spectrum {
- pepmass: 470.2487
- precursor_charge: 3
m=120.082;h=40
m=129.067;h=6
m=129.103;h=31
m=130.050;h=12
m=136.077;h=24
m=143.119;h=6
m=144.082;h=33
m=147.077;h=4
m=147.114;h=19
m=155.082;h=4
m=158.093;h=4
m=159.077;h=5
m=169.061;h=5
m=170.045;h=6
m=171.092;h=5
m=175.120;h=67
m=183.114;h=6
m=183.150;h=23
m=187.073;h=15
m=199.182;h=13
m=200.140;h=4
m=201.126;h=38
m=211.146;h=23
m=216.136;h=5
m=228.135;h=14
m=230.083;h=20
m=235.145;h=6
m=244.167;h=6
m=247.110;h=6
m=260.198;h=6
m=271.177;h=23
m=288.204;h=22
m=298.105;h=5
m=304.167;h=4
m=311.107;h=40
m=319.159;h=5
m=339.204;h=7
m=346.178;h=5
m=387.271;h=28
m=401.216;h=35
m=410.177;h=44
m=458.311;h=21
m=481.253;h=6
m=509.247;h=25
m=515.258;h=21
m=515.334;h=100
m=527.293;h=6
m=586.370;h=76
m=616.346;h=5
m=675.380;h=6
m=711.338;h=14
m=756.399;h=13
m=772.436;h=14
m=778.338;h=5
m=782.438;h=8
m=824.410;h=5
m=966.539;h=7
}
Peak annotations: AG internal = 129.067 | imm. Y = 136.077 | y1-NH3 = 158.093 | GE-CO internal = 159.077 | GE-H2O internal = 169.061 | y1 = 175.120 | GE internal = 187.073 | VQ-CO internal = 200.140 | VQ internal = 228.135 | b2-CH4SO = 247.110 | y2-NH3 = 271.177 | y2 = 288.204 | b2 = 311.107 | b3-CH4SO = 346.178 | y3 = 387.271 | b3 = 410.177 | y4 = 458.311 | a4 = 481.253 | b4 = 509.247 | y5 = 515.334 | y6 = 586.370 | y8 = 772.436
Proposed sequence: YM[+15.9949]VVQGEAGAVIR (0.99)
Elemental formula: C61H101N17O19S | Theoretical neutral mass: 1407.7180 Da | Mass error: +4.4 ppm | Share of listed intensity explained: 55% | Source protein: Profilin-2 (PRF2, Q42418) | Location: 72-84 | Protein's organism: Arabidopsis thaliana | Order taken from the database: Y1-M2, G6-E7

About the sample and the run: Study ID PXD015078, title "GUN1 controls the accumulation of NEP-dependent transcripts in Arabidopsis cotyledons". Taxonomy: Arabidopsis thaliana. The sample: strain: Col-0; genotype: wild type; material: seedlings (cotyledons); treatment: none (no lincomycin); time: 6 days after sowing; extract: soluble protein fraction. Peptides were generated by digestion with trypsin. MS/MS acquired on Q Exactive.